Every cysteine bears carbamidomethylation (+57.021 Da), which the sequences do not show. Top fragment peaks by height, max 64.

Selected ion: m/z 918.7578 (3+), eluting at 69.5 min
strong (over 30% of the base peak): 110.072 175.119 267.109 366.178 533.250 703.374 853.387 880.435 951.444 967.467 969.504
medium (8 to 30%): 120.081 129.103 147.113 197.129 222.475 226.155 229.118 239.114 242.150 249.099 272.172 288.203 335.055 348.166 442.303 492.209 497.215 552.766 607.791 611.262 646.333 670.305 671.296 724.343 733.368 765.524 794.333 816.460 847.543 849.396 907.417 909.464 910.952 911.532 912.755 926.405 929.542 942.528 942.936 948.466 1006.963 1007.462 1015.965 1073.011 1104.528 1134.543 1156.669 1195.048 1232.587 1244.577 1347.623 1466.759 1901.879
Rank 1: HEVMNLEPENTLDQHSFSLPTCR
Confidence: firm
Chemical formula: C116H180N34O40S2
Matched intensity: 65%
Bonds covered: 15 of 22
From protein: Centromere/kinetochore protein zw10 homolog (ZW10, O43264)
Position in protein: 456-478
Taxon: Homo sapiens
Measured neutral mass: 2753.252 Da
Stretches of unproven order: H1-E2, P8-L12, P20-C22
Fragment ions:
y1 175.119
y4 533.250
y5 646.333
y6 733.368
y7 880.435
y8 967.467
y9 1104.528
y9++ 552.766
y10 1232.587
y11 1347.623
y16 1901.879
y16++ 951.444
y17++ 1015.965
y20++ 1195.048
y21++ 1244.577
b2 267.109
b3 366.178
b4 497.215
b5 611.262
b6 724.343
b7 853.387
y10-H2O++ 607.791
y16-NH3++ 942.936
y17-H2O++ 1006.963
b2-H2O 249.099
b3-H2O 348.166
a2 239.114
parent-H2O+++ 912.755
int. EV 229.118
int. PENTLD 670.305
Imm-H 110.072
Imm-F 120.081
y17-H2O++ M+1 1007.462

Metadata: Taxon: Homo sapiens. Recorded for this sample: material: bladder tissue; method: LC-MS/MS, Q Exactive HF. Fragmentation used: HCD.